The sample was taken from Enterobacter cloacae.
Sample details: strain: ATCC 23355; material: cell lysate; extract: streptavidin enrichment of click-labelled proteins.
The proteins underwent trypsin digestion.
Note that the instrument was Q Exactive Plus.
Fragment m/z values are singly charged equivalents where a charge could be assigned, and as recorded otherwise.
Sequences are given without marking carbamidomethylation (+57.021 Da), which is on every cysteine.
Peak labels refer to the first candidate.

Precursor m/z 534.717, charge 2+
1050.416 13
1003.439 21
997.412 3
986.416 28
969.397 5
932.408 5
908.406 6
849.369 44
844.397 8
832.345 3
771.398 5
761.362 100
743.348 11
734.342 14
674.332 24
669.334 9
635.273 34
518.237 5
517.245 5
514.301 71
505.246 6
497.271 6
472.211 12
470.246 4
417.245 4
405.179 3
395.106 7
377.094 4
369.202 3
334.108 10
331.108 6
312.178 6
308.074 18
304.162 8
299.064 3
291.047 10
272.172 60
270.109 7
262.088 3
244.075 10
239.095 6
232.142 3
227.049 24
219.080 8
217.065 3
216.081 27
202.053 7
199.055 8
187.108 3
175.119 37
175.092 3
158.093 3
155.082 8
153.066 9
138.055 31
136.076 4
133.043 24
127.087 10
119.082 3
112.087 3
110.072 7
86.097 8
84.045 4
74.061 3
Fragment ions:
175.119 → y1
304.162 → y2
417.245 → y3
514.301 → y4
674.332 → y5
761.362 → y6
908.406 → y7
308.074 → b2
395.106 → b3
158.093 → y1-NH3
497.271 → y4-NH3
743.348 → y6-H2O
844.397 → y7-CH4SO
244.075 → b2-CH4SO
331.108 → b3-CH4SO
377.094 → b3-H2O
133.043 → a1
84.045 → imm E-H2O
86.097 → imm L/I
112.087 → imm R-NH3
Assignment: CM(+15.99)SCPLER
Reliability: 99%
Also possible: none close
Matched intensity: 43%
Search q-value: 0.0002
Residues the ladder does not order: none